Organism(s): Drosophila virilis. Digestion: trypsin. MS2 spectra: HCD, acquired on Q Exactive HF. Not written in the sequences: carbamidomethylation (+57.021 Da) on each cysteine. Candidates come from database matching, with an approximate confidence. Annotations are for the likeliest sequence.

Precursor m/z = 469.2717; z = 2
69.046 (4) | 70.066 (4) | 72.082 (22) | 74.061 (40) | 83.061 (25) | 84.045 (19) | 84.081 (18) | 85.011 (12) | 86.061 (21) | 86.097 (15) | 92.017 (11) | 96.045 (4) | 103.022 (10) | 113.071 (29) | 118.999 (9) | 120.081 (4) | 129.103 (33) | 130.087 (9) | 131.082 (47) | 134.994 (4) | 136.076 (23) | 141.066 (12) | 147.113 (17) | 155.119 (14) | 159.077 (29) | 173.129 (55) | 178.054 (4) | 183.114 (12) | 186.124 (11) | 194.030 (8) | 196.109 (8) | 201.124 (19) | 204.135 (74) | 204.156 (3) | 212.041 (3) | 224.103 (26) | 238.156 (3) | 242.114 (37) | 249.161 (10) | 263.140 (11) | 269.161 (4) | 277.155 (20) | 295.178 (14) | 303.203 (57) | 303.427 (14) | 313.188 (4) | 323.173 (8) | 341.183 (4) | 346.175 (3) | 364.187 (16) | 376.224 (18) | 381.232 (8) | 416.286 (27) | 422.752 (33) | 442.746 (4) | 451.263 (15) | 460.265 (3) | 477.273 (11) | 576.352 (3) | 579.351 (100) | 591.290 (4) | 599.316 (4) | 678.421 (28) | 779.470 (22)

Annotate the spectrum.
| m/z | ion |
|---|---|
| 72.082 | Imm-V |
| 74.061 | Imm-T |
| 84.081 | Imm-K-NH3 |
| 86.097 | Imm-L/I |
| 129.103 | y1-H2O |
| 130.087 | y1-NH3 |
| 131.082 | a2 |
| 136.076 | Imm-Y |
| 141.066 | b2-H2O |
| 147.113 | y1 |
| 159.077 | b2 |
| 173.129 | TV-CO internal |
| 183.114 | TV-H2O internal |
| 186.124 | y2-H2O |
| 201.124 | TV internal |
| 204.135 | y2 |
| 242.114 | b3-H2O |
| 249.161 | YL-CO internal |
| 263.140 | VY internal |
| 277.155 | YL internal |
| 303.203 | y3 |
| 341.183 | b4-H2O |
| 346.175 | TVY-H2O internal |
| 364.187 | TVY internal |
| 376.224 | VYL internal |
| 381.232 | y7-H2O++ |
| 416.286 | y4 |
| 460.265 | precursor-H2O++ |
| 477.273 | TVYL internal |
| 579.351 | y5 |
| 678.421 | y6 |
| 779.470 | y7 |

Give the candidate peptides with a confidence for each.
GTTVYLVGK
P(correct): 0.99

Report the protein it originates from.
Exosome complex exonuclease RRP44 (Dvir\GJ23805, B4LXN5), residues 533 to 541.

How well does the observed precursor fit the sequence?
The computed m/z is 469.2713; the error is therefore +0.9 ppm.

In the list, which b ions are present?
b2.

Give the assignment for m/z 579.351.
mz=579.351; ion=y5; description=the last 5 residues (YLVGK), charge 1+